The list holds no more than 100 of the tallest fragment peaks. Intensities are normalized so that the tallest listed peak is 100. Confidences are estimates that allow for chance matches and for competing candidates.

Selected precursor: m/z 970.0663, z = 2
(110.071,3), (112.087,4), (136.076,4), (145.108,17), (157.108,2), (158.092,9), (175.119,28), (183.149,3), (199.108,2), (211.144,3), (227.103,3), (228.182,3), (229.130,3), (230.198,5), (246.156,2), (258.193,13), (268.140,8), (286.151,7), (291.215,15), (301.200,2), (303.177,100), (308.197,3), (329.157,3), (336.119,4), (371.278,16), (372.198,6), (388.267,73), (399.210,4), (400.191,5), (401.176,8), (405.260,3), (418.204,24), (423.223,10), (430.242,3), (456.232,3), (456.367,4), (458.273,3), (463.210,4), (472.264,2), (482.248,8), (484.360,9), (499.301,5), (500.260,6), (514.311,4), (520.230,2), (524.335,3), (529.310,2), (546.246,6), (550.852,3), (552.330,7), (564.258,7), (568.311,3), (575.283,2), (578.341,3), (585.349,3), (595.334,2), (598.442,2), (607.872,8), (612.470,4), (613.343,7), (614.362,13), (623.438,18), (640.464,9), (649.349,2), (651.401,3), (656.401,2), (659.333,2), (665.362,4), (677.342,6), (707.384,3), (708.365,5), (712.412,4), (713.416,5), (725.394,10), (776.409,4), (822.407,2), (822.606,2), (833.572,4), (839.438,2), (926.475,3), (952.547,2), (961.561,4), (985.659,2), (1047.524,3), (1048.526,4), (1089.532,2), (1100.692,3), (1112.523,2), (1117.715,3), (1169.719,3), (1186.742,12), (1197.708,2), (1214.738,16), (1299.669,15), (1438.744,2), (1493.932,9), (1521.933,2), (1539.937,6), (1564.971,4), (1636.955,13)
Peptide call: [iTRAQ4plex]-ILIRPLYSNPPLN[Deamidated]GAR
How sure: 0.99
Mods: an iTRAQ 4-plex tag on the N-terminus and deamidation on N13; Calculated monoisotopic mass: 1938.1173 Da; Precursor mass error: +0.4 ppm; Intensity explained: 59%; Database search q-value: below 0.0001; Species: Mus musculus
Peak annotations: 112.087: immonium R-NH3; 136.076: immonium Y; 145.108: intact tag; 157.108: y1-H2O; 158.092: y1-NH3; 175.119: y1; 183.149: internal PL-CO; 211.144: internal PL; 229.130: y2-NH3; 230.198: a1; 246.156: y2; 258.193: b1; 286.151: y3-NH3; 303.177: y3; 308.197: internal PPL; 371.278: b2; 400.191: y4-H2O; 401.176: y4-NH3; 418.204: y4; 423.223: internal PPLN[Deamidated]; 456.367: a3; 484.360: b3; 550.852: b8(2+); 575.283: internal PLYSN; 607.872: b9(2+); 612.470: a4; 623.438: b4-NH3; 640.464: b4; 656.401: b10(2+); 708.365: y7-NH3; 725.394: y7; 822.407: y8-NH3; 833.572: b6-NH3; 839.438: y8; 926.475: y9; 961.561: precursor-NH3(2+); 1089.532: y10; 1100.692: b8; 1186.742: a9; 1197.708: b9-NH3; 1214.738: b9; 1299.669: y12; 1438.744: y13-NH3; 1493.932: a12; 1521.933: b12; 1636.955: b13

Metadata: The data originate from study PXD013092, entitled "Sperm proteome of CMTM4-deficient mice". organism=Mus musculus. Conditions of this sample: material: sperm; itraq mix: Cmtm4 knockout and wild type. Proteolytic enzyme: trypsin. Which instrument? Q Exactive.